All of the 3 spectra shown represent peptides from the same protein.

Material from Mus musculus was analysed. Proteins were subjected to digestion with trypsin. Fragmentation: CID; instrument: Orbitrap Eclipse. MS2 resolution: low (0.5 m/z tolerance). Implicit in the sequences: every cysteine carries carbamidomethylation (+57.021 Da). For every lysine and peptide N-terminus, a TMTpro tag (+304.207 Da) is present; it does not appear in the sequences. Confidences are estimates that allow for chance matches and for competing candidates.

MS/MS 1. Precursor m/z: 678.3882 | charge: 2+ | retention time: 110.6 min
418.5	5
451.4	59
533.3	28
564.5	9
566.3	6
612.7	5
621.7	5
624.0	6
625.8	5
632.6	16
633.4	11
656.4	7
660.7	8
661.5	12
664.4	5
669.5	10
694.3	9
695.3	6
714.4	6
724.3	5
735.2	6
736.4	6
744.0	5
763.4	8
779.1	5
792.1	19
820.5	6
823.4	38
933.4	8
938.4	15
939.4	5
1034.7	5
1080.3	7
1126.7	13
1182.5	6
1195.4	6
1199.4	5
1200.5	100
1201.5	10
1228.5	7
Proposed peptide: IDVMGLTFR - 0.99
What each peak is:
418.5	5	none
451.4	59	none
533.3	28	b2
564.5	9	none
566.3	6	none
612.7	5	none
621.7	5	none
624.0	6	none
625.8	5	none
632.6	16	none
633.4	11	none
656.4	7	none
660.7	8	none
661.5	12	none
664.4	5	none
669.5	10	p-H2O++
694.3	9	none
695.3	6	none
714.4	6	none
724.3	5	y6
735.2	6	none
736.4	6	none
744.0	5	none
763.4	8	b4
779.1	5	none
792.1	19	none
820.5	6	b5
823.4	38	y7
933.4	8	b6
938.4	15	y8
939.4	5	y8 isotope
1034.7	5	b7
1080.3	7	none
1126.7	13	none
1182.5	6	none
1195.4	6	none
1199.4	5	none
1200.5	100	none
1201.5	10	none
1228.5	7	none

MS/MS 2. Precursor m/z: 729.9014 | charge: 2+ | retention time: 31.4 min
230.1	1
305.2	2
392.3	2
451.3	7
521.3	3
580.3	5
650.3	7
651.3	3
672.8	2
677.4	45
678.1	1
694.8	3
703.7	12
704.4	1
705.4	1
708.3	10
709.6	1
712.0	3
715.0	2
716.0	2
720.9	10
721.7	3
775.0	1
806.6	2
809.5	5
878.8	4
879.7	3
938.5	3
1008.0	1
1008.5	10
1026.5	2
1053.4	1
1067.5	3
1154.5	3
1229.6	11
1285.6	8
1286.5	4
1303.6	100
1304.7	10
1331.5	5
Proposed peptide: SEETQEK - 0.99
What each peak is:
230.1	1	none
305.2	2	none
392.3	2	b1
451.3	7	y1
521.3	3	b2
580.3	5	y2
650.3	7	b3
651.3	3	b3 isotope
672.8	2	none
677.4	45	none
678.1	1	none
694.8	3	none
703.7	12	none
704.4	1	none
705.4	1	none
708.3	10	y3
709.6	1	none
712.0	3	none
715.0	2	none
716.0	2	none
720.9	10	p-H2O++
721.7	3	none
775.0	1	none
806.6	2	none
809.5	5	y4
878.8	4	none
879.7	3	none
938.5	3	y5
1008.0	1	none
1008.5	10	b6
1026.5	2	none
1053.4	1	none
1067.5	3	y6
1154.5	3	none
1229.6	11	none
1285.6	8	none
1286.5	4	none
1303.6	100	none
1304.7	10	none
1331.5	5	none

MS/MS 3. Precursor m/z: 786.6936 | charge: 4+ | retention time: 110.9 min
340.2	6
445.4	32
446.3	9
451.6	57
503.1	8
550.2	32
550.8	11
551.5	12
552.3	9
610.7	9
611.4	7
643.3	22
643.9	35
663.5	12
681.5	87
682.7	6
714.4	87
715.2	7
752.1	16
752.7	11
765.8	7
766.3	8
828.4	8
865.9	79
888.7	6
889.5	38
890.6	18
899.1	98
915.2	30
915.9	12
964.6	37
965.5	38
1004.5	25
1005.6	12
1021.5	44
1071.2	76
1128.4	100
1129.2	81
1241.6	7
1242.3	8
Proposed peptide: YVDHVSQVEPVDGVVLVDPELVK - 0.99
What each peak is:
340.2	6	none
445.4	32	y5++
446.3	9	none
451.6	57	y1
503.1	8	y6++ or b6++
550.2	32	y2
550.8	11	none
551.5	12	none
552.3	9	none
610.7	9	none
611.4	7	none
643.3	22	none
643.9	35	none
663.5	12	y3
681.5	87	b9++
682.7	6	none
714.4	87	none
715.2	7	none
752.1	16	none
752.7	11	none
765.8	7	none
766.3	8	none
828.4	8	b12-NH3++ or b12-H2O++
865.9	79	b13++
888.7	6	none
889.5	38	y5
890.6	18	y5 isotope
899.1	98	none
915.2	30	b14++
915.9	12	none
964.6	37	b15++
965.5	38	none
1004.5	25	y6
1005.6	12	none
1021.5	44	b16++
1071.2	76	none
1128.4	100	b18++
1129.2	81	none
1241.6	7	b20++
1242.3	8	none

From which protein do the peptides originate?
S-arrestin (Sag, P20443).

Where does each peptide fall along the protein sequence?
YVDHVSQVEPVDGVVLVDPELVK (32-54), IDVMGLTFR (73-81), SEETQEK (262-268).

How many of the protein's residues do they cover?
Coverage = 39/403 residues = 10%.